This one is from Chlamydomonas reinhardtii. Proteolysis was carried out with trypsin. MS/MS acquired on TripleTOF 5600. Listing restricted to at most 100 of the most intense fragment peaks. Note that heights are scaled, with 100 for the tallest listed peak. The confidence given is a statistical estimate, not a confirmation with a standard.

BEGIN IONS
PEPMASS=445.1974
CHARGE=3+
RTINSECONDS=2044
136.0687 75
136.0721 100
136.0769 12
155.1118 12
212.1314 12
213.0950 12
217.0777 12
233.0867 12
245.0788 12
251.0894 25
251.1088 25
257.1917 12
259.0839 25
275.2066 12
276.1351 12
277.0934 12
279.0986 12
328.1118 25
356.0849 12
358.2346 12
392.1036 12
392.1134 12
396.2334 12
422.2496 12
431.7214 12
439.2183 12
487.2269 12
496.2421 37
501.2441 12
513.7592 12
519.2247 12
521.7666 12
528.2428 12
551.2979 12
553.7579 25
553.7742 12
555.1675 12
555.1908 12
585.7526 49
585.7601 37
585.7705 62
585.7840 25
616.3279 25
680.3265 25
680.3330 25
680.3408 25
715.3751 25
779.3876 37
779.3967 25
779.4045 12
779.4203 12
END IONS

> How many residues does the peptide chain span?
Length: 10 residues.

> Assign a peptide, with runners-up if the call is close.
YDEM[+15.9949]VEEM[+15.9949]KK
Probability correct: 0.99

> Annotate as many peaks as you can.
585.7526 y9++, 496.2421 y8-CH4SO++, 553.7579 y9-CH4SO++, 616.3279 y5-CH4SO+, 680.3265 y5+, 779.3967 y6+, 136.0769 immonium Y, 275.2066 y2+, 279.0986 b2+, 422.2496 y3+, 528.2428 y8++, 555.1675 b4+

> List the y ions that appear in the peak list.
y2, y3, y5, y6, y8 and y9.

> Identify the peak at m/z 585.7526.
The ion at m/z 585.7526 is y9++, corresponding to the last 9 residues (DEMVEEMKK), charge 2+.

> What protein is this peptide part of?
14-3-3-like protein (P52908), residues 21 to 30.

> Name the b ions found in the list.
b2 and b4.